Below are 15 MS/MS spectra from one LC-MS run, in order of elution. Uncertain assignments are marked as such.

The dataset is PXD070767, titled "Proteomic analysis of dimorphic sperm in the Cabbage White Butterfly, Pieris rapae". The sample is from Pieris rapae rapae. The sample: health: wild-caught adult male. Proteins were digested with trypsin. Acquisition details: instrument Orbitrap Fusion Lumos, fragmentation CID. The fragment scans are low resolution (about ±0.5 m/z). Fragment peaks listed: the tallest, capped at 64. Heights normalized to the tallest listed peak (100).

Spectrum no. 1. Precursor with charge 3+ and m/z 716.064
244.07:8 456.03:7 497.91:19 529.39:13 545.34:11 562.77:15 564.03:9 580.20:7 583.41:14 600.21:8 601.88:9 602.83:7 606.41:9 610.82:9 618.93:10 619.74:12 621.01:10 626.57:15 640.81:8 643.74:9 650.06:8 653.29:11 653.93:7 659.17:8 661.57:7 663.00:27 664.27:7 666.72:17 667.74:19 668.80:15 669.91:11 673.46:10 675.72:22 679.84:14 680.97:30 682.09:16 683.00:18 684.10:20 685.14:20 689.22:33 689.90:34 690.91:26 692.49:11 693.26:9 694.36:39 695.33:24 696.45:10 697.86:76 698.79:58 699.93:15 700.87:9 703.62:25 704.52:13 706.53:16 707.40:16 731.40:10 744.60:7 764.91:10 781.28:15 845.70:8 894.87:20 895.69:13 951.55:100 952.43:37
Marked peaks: nothing assigned
Candidate sequences: not identified

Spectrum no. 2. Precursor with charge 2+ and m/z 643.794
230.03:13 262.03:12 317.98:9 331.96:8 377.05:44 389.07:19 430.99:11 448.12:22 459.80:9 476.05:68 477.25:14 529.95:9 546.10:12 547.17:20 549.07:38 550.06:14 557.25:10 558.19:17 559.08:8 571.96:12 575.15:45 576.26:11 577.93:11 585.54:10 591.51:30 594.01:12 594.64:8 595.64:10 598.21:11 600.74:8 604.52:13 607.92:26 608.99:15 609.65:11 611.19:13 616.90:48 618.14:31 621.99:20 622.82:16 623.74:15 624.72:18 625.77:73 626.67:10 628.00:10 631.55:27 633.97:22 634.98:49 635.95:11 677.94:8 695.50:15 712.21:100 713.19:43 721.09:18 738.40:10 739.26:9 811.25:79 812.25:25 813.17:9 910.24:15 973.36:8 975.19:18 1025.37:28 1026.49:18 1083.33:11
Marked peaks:
m/z 317.98: y3+
m/z 389.07: y4+
m/z 549.07: y5+
m/z 712.21: y6+
m/z 811.25: y7+
m/z 910.24: y8+
m/z 1025.37: y9+
m/z 262.03: b2+
m/z 377.05: b3+
m/z 476.05: b4+
m/z 575.15: b5+
m/z 1083.33: b9+
m/z 557.25: b5-H2O+
m/z 448.12: a4+
m/z 547.17: a5+
m/z 634.98: p-H2O++
m/z 550.06: y5+ 13C
m/z 576.26: b5+ 13C
m/z 713.19: y6+ 13C
m/z 812.25: y7+ 13C
m/z 1026.49: y9+ 13C
Candidate sequences:
* [Carbamidomethyl]-FGDVVYC[Carbamidomethyl]ANGK - 65%

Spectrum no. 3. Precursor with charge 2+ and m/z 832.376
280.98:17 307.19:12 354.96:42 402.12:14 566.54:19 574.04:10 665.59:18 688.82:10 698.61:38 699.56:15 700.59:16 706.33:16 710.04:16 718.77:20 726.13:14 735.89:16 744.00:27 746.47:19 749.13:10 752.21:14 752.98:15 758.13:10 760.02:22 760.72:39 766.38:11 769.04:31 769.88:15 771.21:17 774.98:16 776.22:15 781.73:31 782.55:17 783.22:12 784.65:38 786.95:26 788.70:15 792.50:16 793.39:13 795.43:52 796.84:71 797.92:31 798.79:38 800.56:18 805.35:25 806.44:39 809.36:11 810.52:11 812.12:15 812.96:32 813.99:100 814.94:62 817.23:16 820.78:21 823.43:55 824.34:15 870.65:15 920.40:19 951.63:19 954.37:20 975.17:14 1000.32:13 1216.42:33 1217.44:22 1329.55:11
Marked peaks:
m/z 402.12: y3+
m/z 954.37: y8+
m/z 1216.42: y10+
m/z 1329.55: y11+
m/z 665.59: y11++
m/z 710.04: b5+
m/z 749.13: b6-H2O+
m/z 307.19: a2+
m/z 823.43: p-H2O++
m/z 1217.44: y10+ 13C
Candidate sequences:
* [Carbamidomethyl]-NYIFDGHENDNIR - 35%

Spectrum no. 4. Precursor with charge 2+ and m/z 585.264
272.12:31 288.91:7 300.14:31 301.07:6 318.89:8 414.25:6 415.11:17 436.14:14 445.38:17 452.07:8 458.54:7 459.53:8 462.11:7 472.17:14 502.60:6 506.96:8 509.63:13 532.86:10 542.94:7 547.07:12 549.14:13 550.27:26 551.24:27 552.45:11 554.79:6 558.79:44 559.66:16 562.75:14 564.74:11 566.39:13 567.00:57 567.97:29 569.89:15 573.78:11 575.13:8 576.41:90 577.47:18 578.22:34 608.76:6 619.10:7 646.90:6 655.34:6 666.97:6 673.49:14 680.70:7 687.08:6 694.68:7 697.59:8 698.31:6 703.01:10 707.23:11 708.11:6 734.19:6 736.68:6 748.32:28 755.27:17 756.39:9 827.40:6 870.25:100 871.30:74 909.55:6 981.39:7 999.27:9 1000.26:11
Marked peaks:
m/z 436.14: y3+
m/z 551.24: y4+
m/z 698.31: y5+
m/z 755.27: y6+
m/z 870.25: y7+
m/z 999.27: y8+
m/z 300.14: b2+
m/z 415.11: b3+
m/z 472.17: b4+
m/z 619.10: b5+
m/z 734.19: b6+
m/z 981.39: y8-H2O+
m/z 272.12: a2+
m/z 576.41: p-H2O++
m/z 756.39: y6+ 13C
Candidate sequences:
* [Carbamidomethyl]-IEDGFDFNR - 90%
Modifications: carbamidomethylation on the N-terminus | Matched intensity: 36% | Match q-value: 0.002

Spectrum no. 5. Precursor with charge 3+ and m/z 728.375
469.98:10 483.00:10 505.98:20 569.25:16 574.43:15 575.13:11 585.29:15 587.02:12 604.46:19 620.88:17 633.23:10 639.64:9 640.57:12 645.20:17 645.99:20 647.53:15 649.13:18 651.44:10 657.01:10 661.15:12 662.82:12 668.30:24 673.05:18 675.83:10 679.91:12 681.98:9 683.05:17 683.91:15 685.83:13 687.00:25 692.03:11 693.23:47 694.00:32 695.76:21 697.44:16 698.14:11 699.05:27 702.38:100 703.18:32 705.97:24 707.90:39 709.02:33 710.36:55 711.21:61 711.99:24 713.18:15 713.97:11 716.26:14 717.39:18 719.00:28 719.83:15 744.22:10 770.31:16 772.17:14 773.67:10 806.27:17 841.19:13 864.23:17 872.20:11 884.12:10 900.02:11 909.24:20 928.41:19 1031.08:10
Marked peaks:
m/z 574.43: y5+
m/z 645.20: y6+
m/z 744.22: y7+
m/z 928.41: y19++
m/z 569.25: b6+
m/z 668.30: b7+
m/z 585.29: b12++
m/z 620.88: b13++
Candidate sequences:
* [Carbamidomethyl]-AQAAAVVSTANQAQAVADNVAR - 35%

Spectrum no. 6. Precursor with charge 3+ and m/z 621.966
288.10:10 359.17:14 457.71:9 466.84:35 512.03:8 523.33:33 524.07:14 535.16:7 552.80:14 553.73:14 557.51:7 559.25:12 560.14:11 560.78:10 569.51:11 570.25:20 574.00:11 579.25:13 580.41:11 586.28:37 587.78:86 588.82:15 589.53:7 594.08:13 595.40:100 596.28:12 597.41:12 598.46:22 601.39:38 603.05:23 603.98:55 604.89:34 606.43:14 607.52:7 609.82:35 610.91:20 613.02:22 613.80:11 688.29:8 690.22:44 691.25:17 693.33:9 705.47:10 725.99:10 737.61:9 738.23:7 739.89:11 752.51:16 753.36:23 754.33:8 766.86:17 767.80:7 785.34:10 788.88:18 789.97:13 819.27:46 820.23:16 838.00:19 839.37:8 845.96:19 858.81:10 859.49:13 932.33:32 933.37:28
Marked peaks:
m/z 288.10: y2+
m/z 359.17: y3+
m/z 690.22: y6+
m/z 819.27: y7+
m/z 752.51: y13++
m/z 688.29: b5+
m/z 523.33: b8++
m/z 587.78: b9++
m/z 753.36: b12++
m/z 788.88: b13++
m/z 457.71: b7-H2O++ or y8-H2O++
m/z 466.84: y8++ or b7++
m/z 932.33: y8+ or b7+
m/z 691.25: y6+ 13C
m/z 820.23: y7+ 13C
Candidate sequences:
* [Carbamidomethyl]-FRPVMDEIESDEALR - 65%

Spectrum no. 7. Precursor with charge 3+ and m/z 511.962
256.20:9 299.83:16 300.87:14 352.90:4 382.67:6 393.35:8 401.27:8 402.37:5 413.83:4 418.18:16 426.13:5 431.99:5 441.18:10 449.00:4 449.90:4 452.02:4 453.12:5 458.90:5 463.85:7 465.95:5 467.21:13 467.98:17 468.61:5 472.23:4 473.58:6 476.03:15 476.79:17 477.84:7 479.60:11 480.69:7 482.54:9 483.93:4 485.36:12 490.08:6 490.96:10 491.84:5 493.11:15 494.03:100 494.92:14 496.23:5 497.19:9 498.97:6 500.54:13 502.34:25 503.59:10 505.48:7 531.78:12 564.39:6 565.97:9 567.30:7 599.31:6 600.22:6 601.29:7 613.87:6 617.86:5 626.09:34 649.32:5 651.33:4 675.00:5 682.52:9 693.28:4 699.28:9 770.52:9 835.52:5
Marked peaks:
m/z 401.27: y3+
m/z 472.23: y4+
m/z 699.28: y6+
m/z 770.52: y7+
m/z 626.09: y11++
m/z 682.52: y12++
m/z 651.33: b5+
m/z 835.52: b7+
m/z 418.18: b7++
m/z 467.98: b8++
m/z 531.78: b9++
m/z 567.30: b10++
m/z 496.23: b4-H2O+
m/z 256.20: a2+
Candidate sequences:
* [Carbamidomethyl]-IIDDHLAVQAIIR - 70%

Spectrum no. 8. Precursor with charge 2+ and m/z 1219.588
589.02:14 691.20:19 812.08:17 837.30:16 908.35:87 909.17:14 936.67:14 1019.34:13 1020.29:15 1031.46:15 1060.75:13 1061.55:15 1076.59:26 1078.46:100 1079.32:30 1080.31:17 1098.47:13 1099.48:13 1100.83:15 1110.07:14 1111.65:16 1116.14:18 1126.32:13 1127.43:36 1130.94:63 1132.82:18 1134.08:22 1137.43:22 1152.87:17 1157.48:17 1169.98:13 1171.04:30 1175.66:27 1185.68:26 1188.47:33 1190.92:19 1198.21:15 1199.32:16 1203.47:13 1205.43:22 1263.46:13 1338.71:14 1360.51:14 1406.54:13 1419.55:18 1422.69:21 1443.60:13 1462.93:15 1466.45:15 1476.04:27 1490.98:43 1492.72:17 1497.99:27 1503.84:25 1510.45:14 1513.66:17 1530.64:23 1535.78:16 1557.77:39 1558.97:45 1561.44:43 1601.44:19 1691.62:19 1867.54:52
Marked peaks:
m/z 837.30: y7+
m/z 908.35: y8+
m/z 1078.46: y10+
m/z 1419.55: y13+
m/z 1019.34: b10+
m/z 1360.51: b13+
m/z 1530.64: b15+
m/z 1513.66: b15-NH3+
m/z 909.17: y8+ 13C
m/z 1079.32: y10+ 13C
Candidate sequences:
* SVGNNVYGN[Deamidated]INNIGIAFGNTNER - 40%
* SVGNN[Deamidated]VYGNINNIGIAFGNTNER - 5%
* SVGN[Deamidated]NVYGNINNIGIAFGNTNER - 5%
The fragments leave the site open.

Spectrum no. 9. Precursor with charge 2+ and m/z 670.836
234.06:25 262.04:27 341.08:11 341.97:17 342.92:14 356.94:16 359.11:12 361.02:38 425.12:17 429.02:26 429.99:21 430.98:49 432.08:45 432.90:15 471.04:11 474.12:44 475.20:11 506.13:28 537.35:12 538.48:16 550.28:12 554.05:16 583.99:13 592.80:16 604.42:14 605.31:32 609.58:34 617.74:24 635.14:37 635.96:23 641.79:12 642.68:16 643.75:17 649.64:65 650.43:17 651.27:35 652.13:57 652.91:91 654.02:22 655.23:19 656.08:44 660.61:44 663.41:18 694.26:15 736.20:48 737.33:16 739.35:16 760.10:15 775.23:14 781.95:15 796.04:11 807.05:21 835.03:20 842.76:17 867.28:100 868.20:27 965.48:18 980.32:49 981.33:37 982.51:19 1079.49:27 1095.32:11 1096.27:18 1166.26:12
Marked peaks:
m/z 359.11: y3+
m/z 506.13: y4+
m/z 736.20: y6+
m/z 867.28: y7+
m/z 980.32: y8+
m/z 1079.49: y9+
m/z 262.04: b2+
m/z 361.02: b3+
m/z 474.12: b4+
m/z 605.31: b5+
m/z 1095.32: b9+
m/z 341.08: y3-H2O+
m/z 234.06: a2+
m/z 475.20: b4+ 13C
m/z 737.33: y6+ 13C
m/z 868.20: y7+ 13C
m/z 981.33: y8+ 13C
Candidate sequences:
* [Carbamidomethyl]-GFVLMDDFLAR - 70%

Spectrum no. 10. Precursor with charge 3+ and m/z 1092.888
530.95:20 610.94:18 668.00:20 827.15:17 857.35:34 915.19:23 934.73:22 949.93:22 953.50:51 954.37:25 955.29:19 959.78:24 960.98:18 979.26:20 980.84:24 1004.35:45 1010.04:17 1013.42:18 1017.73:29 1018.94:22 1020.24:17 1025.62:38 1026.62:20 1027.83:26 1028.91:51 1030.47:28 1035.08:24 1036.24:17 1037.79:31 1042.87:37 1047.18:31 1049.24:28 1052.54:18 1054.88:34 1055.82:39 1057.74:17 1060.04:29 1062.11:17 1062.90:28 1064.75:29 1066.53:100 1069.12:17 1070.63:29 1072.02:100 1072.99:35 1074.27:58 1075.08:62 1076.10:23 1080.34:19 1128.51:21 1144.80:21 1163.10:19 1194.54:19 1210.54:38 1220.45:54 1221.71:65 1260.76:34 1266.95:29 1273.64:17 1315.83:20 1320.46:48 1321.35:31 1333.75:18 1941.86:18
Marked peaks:
m/z 1220.45: y13+
m/z 610.94: y13++
m/z 1333.75: y14+
m/z 1004.35: y20++
m/z 1266.95: y24++
m/z 915.19: b16++
m/z 1941.86: b17+
m/z 953.50: y10+ or b9+
m/z 1210.54: y23++ or b22++
Candidate sequences:
* FTPDGQPIPEWVYNPSILPVAPADPNAAAAR as its M+2 isotope - 40%
* FTPDGQPIPEWVYNPSILPVAPADPN[Deamidated]AAAAR as its M+1 isotope - 20%
The extra dalton could be deamidation or an isotope peak.

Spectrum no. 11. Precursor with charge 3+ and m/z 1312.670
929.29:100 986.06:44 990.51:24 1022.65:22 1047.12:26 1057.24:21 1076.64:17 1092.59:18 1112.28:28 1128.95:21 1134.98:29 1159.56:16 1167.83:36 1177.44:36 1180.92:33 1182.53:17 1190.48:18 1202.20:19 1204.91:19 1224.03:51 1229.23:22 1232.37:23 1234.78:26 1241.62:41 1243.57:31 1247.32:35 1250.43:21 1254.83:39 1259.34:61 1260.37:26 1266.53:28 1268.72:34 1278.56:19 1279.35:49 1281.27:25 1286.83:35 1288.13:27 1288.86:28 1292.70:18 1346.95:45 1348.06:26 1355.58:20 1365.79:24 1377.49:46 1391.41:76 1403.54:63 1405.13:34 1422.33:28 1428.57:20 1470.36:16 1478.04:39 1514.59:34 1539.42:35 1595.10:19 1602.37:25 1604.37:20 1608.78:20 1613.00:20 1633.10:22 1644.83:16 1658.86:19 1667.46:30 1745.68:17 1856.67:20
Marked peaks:
m/z 1856.67: y17+
m/z 1403.54: y26++
m/z 1539.42: y29++
m/z 1667.46: y31++
m/z 1180.92: b22++
m/z 1229.23: b23++
m/z 1278.56: b24++
Candidate sequences:
* EAQC[Carbamidomethyl]LQQDGVLPTVTLVLIPSPPVAHVDDDPWTAPR as its M+1 isotope - 25%

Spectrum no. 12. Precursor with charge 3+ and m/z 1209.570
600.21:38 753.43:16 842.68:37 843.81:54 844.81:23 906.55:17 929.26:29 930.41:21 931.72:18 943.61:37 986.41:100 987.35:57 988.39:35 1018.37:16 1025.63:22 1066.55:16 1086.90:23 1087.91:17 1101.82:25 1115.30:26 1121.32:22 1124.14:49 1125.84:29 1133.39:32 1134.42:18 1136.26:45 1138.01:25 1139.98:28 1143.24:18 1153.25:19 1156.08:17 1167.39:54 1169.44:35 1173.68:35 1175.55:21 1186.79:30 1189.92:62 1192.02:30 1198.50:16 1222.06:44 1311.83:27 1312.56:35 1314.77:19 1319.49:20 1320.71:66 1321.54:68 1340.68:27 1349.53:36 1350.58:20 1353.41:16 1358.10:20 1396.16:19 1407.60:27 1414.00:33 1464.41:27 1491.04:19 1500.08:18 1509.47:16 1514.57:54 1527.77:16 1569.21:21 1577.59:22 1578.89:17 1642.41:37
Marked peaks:
m/z 600.21: y6+
m/z 929.26: y9+
m/z 986.41: y10+
m/z 1133.39: y11+
m/z 1319.49: y13+
m/z 1086.90: y20++
m/z 1136.26: y21++
m/z 1577.59: y29++
m/z 1320.71: b23++
m/z 1349.53: b24++
m/z 930.41: y9+ 13C
m/z 987.35: y10+ 13C
m/z 1134.42: y11+ 13C
Candidate sequences:
* ELTEGVATFYEDVLKFDADYDAFGPMTPGLSAR as its M+1 isotope - 90%
Modifications: none | Matched intensity: 26% | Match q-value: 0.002

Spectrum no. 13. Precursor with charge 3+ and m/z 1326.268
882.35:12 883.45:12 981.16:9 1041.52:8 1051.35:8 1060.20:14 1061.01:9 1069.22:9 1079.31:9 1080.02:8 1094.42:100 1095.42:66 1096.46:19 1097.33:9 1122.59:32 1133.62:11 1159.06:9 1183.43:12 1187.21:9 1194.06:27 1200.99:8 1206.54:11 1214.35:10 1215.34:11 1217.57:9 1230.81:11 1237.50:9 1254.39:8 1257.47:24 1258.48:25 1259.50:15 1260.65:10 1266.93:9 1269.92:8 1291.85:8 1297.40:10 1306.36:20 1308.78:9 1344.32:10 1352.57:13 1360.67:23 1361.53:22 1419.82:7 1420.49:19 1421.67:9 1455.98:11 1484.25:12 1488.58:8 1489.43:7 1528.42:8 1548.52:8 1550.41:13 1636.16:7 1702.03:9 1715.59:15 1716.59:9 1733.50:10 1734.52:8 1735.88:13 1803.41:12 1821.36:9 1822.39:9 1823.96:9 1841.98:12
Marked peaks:
m/z 882.35: y8+
m/z 1094.42: y10+
m/z 1257.47: y11+
m/z 1420.49: y12+
m/z 981.16: y17++
m/z 1122.59: y20++
m/z 1187.21: y21++
m/z 1308.78: y23++
m/z 1528.42: y26++
m/z 1360.67: b22++
m/z 1823.96: b30++
m/z 1051.35: b8-H2O+
m/z 1715.59: b13-H2O+
m/z 1269.92: b21-H2O++
m/z 1095.42: y10+ 13C
m/z 1421.67: y12+ 13C
Candidate sequences:
* [Carbamidomethyl]-EYLLAC[Carbamidomethyl]DFYEDQESPVADLLQYYPDPDPEISPK - 30%

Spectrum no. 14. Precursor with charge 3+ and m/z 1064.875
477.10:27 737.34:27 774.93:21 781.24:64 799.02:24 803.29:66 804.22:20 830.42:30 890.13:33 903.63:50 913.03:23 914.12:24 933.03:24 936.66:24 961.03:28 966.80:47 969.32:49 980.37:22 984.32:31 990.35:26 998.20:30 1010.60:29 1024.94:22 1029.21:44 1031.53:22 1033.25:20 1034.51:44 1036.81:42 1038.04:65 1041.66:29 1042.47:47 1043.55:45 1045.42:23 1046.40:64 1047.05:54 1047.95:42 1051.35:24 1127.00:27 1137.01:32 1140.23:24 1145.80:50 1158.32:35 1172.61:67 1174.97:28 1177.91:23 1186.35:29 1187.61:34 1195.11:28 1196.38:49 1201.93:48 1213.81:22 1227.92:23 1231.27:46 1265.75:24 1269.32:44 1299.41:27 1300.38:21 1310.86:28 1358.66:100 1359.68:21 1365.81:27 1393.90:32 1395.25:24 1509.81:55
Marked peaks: nothing assigned
Candidate sequences: unknown

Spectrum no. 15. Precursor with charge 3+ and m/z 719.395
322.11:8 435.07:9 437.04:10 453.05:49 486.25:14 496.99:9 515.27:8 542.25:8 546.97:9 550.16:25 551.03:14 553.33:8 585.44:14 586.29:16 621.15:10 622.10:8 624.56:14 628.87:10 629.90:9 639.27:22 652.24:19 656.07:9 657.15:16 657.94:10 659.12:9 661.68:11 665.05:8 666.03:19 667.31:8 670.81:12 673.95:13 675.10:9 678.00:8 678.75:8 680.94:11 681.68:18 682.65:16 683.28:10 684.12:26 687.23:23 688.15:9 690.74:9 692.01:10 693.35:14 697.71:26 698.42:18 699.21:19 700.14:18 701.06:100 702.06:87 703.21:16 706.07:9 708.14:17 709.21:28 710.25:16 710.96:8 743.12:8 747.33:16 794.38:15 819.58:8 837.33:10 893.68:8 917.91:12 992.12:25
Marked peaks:
m/z 322.11: y2+
m/z 435.07: y3+
m/z 550.16: y4+
m/z 794.38: y6+
m/z 639.27: y10++
m/z 486.25: b4+
m/z 496.99: b9++
m/z 553.33: b10++
m/z 681.68: b12++
m/z 747.33: b13++
m/z 917.91: b16++
Candidate sequences:
* [Carbamidomethyl]-TTILPQPALLQEMLDIFR - 70%